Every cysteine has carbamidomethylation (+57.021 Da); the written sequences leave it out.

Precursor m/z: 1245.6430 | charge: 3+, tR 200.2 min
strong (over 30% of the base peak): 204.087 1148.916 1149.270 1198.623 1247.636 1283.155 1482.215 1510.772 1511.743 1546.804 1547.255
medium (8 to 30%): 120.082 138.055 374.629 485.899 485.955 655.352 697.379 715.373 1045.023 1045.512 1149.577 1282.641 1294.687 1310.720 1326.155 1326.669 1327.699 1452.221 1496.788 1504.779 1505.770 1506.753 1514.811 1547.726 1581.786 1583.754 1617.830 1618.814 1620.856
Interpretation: GSFPLAAAGPSQSPAPPLPEEDRM[+15.9949]DLNPSFLGIALR, probability 0.60
Fragment annotation: 1045.023 [y18²⁺] | 1198.623 [y21²⁺ +PPL] | 1282.641 [y23²⁺ +PA] | 1326.155 [y24²⁺ +S] | 1510.772 [y28²⁺] | 1581.786 [y30²⁺ +AA] | 715.373 [b8] | 1547.255 [b30²⁺] | 697.379 [b8-H2O] | 120.082 [imm F]

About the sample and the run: Sample species: Homo sapiens. Recorded for this sample: material: prostate tissue (FFPE radical prostatectomy); extract: whole cell protein extract, SAX fractionated; method: Super-SILAC spike-in reference, Q Exactive. The protein sample was treated with trypsin for digestion. Which fragmentation method? HCD.